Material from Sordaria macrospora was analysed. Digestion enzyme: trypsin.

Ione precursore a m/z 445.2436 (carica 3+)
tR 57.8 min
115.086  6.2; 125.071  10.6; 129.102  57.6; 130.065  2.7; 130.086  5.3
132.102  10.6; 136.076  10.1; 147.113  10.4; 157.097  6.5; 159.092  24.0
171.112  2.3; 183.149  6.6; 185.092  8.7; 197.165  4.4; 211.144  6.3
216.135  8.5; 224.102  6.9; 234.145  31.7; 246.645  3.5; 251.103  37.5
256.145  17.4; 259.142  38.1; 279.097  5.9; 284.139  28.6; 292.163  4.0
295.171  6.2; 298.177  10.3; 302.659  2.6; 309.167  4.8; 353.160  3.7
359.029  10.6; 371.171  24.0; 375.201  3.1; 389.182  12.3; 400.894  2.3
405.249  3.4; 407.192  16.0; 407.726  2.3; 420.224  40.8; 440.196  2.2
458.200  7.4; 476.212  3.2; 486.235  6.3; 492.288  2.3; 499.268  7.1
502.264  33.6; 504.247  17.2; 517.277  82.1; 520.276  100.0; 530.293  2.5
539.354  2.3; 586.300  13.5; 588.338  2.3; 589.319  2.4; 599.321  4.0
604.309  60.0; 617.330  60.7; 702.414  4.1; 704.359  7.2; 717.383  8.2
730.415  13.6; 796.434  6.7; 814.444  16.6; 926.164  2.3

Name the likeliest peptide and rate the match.
- DYKIPLSPWSK | 99%

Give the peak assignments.
y(1) 147.113 | y(2) 234.145 | y(3) 420.224 | y(4) 517.277 | y(4)++ 259.142 | y(5) 604.309 | y(5)++ 302.659 | y(7) 814.444 | y(7)++ 407.726 | b(2) 279.097 | b(3) 407.192 | b(4) 520.276 | b(5) 617.330 | b(5)++ 309.167 | b(6) 730.415 | y(1)-H2O 129.102 | y(1)-NH3 130.086 | y(2)-H2O 216.135 | y(4)-H2O 499.268 | y(5)-H2O 586.300 | y(7)-H2O 796.434 | b(3)-H2O 389.182 | b(4)-H2O 502.264 | b(5)-H2O 599.321 | a(2) 251.103 | a(6) 702.414 | int SP-CO 157.097 | int IP-CO 183.149 | int SP 185.092 | int IP 211.144 | int PW-CO 256.145 | int PW 284.139 | int YK 292.163 | int PLS 298.177 | int SPW-H2O 353.160 | int SPW 371.171 | int YKI 405.249 | int SPWS 458.200 | immonium Y 136.076 | immonium W 159.092

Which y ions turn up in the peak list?
y1, y2, y3, y4, y5 and y7.